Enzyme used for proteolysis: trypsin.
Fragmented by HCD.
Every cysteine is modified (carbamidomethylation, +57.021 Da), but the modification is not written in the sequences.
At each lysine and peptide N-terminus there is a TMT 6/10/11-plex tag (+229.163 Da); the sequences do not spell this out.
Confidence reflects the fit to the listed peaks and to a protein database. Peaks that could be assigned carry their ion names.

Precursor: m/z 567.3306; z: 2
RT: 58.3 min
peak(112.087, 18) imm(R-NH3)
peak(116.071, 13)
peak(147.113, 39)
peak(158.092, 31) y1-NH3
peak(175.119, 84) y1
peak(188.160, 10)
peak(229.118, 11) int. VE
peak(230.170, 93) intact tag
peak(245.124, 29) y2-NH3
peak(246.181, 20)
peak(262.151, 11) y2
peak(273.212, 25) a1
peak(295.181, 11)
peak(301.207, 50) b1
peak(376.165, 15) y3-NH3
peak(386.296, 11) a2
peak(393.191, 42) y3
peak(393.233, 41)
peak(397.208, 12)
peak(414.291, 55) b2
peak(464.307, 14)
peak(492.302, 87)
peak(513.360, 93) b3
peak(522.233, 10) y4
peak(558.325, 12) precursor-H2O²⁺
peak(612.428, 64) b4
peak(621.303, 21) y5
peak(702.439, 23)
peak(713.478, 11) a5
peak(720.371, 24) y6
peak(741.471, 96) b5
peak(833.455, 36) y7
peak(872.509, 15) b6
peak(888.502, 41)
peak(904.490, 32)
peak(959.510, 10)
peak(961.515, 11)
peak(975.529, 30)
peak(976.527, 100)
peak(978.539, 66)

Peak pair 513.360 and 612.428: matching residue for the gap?
Subtraction gives 99.068, which matches the residue mass of valine (V) (99.068).

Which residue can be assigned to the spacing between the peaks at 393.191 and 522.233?
Subtraction gives 129.042, which matches the residue mass of glutamate (E) (129.043).

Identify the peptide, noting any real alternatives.
ALVVEMSR
Reliability: secure

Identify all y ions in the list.
y1, y2, y3, y4, y5, y6 and y7.

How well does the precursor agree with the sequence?
Calculated m/z 567.3311 implies an error of -0.9 ppm.

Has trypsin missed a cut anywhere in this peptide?
Count: 0.

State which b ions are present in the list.
b1, b2, b3, b4, b5 and b6.